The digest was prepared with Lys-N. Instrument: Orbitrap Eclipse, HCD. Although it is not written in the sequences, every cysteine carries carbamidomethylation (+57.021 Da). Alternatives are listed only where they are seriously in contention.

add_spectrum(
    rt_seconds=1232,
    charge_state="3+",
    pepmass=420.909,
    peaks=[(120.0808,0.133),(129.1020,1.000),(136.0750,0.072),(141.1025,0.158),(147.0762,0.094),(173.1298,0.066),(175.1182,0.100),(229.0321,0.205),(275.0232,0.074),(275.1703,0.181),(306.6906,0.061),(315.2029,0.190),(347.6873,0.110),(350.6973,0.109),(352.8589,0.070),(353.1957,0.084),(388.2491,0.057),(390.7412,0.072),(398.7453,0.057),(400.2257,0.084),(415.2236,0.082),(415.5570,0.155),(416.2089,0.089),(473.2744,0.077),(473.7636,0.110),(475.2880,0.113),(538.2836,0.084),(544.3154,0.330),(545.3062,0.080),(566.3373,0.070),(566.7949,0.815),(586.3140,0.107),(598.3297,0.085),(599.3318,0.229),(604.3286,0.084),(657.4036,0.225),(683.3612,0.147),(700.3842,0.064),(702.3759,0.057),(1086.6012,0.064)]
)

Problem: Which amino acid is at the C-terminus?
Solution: Q (glutamine).

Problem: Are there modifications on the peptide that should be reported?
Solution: No.

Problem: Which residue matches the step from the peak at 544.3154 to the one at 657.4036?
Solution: Subtraction gives 113.0882, which matches the residue mass of leucine or isoleucine (L/I) (113.0841).

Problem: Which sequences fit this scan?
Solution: KKSEALESIKQ, firm

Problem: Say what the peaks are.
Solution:
129.1020 → b2^2
544.3154 → b5
657.4036 → b6
275.1703 → y2
475.2880 → y4
350.6973 → y6-NH3^2
586.3140 → y5-H2O
147.0762 → y1
604.3286 → y5
473.2744 → b4
700.3842 → y6-NH3
388.2491 → y3

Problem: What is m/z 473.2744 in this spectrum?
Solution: The m/z 473.2744 peak is b4, meaning the first 4 residues (KKSE), charge 1+.

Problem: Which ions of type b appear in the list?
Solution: b2, b4, b5 and b6.

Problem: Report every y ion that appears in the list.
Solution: y1, y2, y3, y4 and y5.

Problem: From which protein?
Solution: Early endosome antigen 1 (EEA1, Q15075), residues 790 to 800.